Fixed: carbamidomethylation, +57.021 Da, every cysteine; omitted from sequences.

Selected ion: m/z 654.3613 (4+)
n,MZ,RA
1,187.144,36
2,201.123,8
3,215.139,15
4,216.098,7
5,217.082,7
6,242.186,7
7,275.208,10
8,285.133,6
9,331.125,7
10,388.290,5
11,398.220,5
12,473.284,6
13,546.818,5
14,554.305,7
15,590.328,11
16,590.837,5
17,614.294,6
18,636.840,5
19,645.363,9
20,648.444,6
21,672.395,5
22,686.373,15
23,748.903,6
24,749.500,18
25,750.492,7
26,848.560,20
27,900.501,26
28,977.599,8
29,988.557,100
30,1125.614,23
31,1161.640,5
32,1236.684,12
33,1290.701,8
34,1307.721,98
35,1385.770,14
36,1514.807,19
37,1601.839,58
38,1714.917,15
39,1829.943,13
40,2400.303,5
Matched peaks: y_4 473.28 | y_9 988.56 | y_10 +H 1125.61 | y_11^2+ +F 636.84 | y_12 +L 1385.77 | y_13 +E 1514.81 | y_14 +S 1601.84 | y_15 +L 1714.92 | y_16 +D 1829.94 | y_21 2400.30 | b_2 +TL 215.14 | b_6 672.40 | b_8 +LD 900.50 | y_10-H2O^2+ 554.31 | y_13-H2O^2+ 748.90 | a_2 187.14 | prec^2+ 1307.72 | internal LS 201.12 | internal DT 217.08 | internal LK 242.19 | internal FH 285.13 | internal LFH 398.22
Match: TLLKDTLDLSELFHPGTFLNALR
ID confidence: very strong
PTMs: none; Elemental formula: C120H192N30O35; Precursor mass error: -0.2 ppm; Share of listed intensity explained: 75%; Bond coverage: 11 of 22; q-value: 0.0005; Source protein: Uncharacterized protein (NEMVEDRAFT_v1g504, A7T6Q5); Organism: Nematostella vectensis

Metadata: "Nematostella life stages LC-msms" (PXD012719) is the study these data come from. Source species: Nematostella vectensis. The digestion used trypsin. Instrument = Q Exactive. The peak lists were processed by MaxQuant, which moves fragments of known charge to their 1+ m/z.